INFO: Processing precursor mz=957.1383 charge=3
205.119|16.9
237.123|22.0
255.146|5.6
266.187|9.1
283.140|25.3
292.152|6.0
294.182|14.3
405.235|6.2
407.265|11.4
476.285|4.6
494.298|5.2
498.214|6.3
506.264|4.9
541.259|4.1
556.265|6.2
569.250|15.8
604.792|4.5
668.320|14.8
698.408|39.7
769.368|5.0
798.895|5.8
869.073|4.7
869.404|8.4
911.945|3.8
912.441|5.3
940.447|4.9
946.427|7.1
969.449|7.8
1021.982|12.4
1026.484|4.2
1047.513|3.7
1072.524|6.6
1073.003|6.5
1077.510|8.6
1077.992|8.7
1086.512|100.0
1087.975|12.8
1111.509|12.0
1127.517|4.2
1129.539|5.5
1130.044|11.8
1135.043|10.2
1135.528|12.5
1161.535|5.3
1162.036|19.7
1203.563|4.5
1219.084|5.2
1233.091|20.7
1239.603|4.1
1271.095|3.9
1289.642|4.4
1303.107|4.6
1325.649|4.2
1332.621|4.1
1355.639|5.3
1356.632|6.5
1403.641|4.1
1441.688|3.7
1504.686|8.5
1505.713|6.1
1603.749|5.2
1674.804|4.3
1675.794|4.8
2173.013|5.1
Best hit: GAMTHAVTAEGTVVDRPEGYEPPVLSSV
Confidence in the match: confident, 99%
Close rivals: none in contention
Calculated monoisotopic mass: 2868.3964 Da | Explained intensity: 56% | Cleavages seen: 17 of 27 | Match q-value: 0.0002 | Source protein: Small ribosomal subunit protein eS1 (RvY_18328-1, A0A1D1WB24) | Position in protein: 238-265 | Species: Ramazzottius varieornatus | Measured neutral mass: 2868.393 Da
Fragment matches:
205.119|16.9 y(2)
237.123|22.0 none
255.146|5.6 none
266.187|9.1 none
283.140|25.3 none
292.152|6.0 y(3)
294.182|14.3 internal-PPV
405.235|6.2 y(4)
407.265|11.4 internal-PPVL
476.285|4.6 none
494.298|5.2 internal-PPVLS
498.214|6.3 b(5)
506.264|4.9 none
541.259|4.1 a(6)
556.265|6.2 none
569.250|15.8 b(6)
604.792|4.5 b(13)-H2O^2
668.320|14.8 b(7)
698.408|39.7 y(7)
769.368|5.0 b(8)
798.895|5.8 b(16)^2
869.073|4.7 none
869.404|8.4 none
911.945|3.8 b(18)^2
912.441|5.3 b(18)^2 M+1
940.447|4.9 b(19)^2
946.427|7.1 none
969.449|7.8 b(10)
1021.982|12.4 b(20)^2
1026.484|4.2 b(11)
1047.513|3.7 none
1072.524|6.6 none
1073.003|6.5 none
1077.510|8.6 b(21)-H2O^2
1077.992|8.7 b(21)-NH3^2
1086.512|100.0 b(21)^2
1087.975|12.8 none
1111.509|12.0 none
1127.517|4.2 b(12)
1129.539|5.5 none
1130.044|11.8 none
1135.043|10.2 b(22)^2
1135.528|12.5 none
1161.535|5.3 none
1162.036|19.7 none
1203.563|4.5 none
1219.084|5.2 none
1233.091|20.7 b(24)^2
1239.603|4.1 none
1271.095|3.9 none
1289.642|4.4 b(25)^2
1303.107|4.6 none
1325.649|4.2 b(14)
1332.621|4.1 none
1355.639|5.3 none
1356.632|6.5 none
1403.641|4.1 none
1441.688|3.7 none
1504.686|8.5 none
1505.713|6.1 none
1603.749|5.2 none
1674.804|4.3 none
1675.794|4.8 none
2173.013|5.1 none

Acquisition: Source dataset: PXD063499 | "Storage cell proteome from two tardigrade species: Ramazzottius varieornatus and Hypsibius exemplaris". The study's record names Ramazzottius varieornatus and Hypsibius exemplaris. The proteins were cleaved with trypsin. Precursors were fragmented using HCD; instrument: Orbitrap Exploris 480.